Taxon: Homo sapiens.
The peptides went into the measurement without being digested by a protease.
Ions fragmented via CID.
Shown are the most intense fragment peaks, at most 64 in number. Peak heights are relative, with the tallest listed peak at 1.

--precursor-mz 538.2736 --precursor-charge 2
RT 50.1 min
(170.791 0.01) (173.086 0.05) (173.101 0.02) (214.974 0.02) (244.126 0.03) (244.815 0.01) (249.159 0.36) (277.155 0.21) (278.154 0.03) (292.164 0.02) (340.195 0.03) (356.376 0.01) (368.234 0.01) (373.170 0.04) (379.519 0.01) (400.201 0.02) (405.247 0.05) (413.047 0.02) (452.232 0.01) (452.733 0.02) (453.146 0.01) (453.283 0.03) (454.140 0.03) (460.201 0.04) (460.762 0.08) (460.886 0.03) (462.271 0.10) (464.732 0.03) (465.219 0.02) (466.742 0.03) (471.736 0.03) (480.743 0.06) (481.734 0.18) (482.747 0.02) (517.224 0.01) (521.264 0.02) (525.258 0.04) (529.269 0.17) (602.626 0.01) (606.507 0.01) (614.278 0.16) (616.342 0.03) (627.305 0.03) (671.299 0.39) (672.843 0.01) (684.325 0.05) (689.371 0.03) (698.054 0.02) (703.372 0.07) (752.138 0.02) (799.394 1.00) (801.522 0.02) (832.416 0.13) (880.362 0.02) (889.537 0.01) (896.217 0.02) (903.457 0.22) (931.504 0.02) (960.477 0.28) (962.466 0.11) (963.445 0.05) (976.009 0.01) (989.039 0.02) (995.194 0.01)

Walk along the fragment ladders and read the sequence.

Precursor neutral mass is 1074.533 Da (m/z 538.2736, charge state 2+).

y series, reading in from the C-terminus, initial value water plus a proton (19.018):
y(n) 244.126: +225.108 = possibly P + Q (order not shown)
y(n) 373.170: +129.044 = E
y(n) 460.201: +87.031 = S
y(n) 517.224: +57.023 = G
y(n) 614.278: +97.054 = P
y(n) 671.299: +57.021 = G
y(n) 799.394: +128.095 = K
y(n) 962.466: +163.072 = Y
Gap from the last y ion to MH+: 113.07 = L/I

Take a proton (1.007) as the start and read the b series from the N-terminus:
b2 277.155: +276.148 = possibly L/I + Y (order not shown)
b3 405.247: +128.092 = K
b4 462.271: +57.024 = G
b6 616.342: +154.071 = possibly G + P (order not shown)
b7 703.372: +87.030 = S
b8 832.416: +129.044 = E
b9 903.457: +71.041 = A
b10 960.477: +57.020 = G
Mass difference, last b ion to MH+ minus H2O: 97.05 = P

This spectrum was matched to IYKGPGSEAGP, which has a computed mass of 1074.535 Da. Telling L from I takes more than these masses.

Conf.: 0.99
Peaks accounted for: 799.394: y9; 671.299: y8; 249.159: a2; 960.477: b10; 903.457: b9; 277.155: b2; 481.734: y10^2; 529.269: precursor-18^2; 614.278: y7; 832.416: b8; 962.466: y10; 462.271: b4; 703.372: b7; 480.743: b10^2; 405.247: b3; 460.201: y5; 373.170: y4; 616.342: b6; 471.736: b10-18^2; 244.126: y3; 340.195: internal-KGPG; 292.164: internal-YK; 400.201: y9^2; 452.232: b9^2; 517.224: y6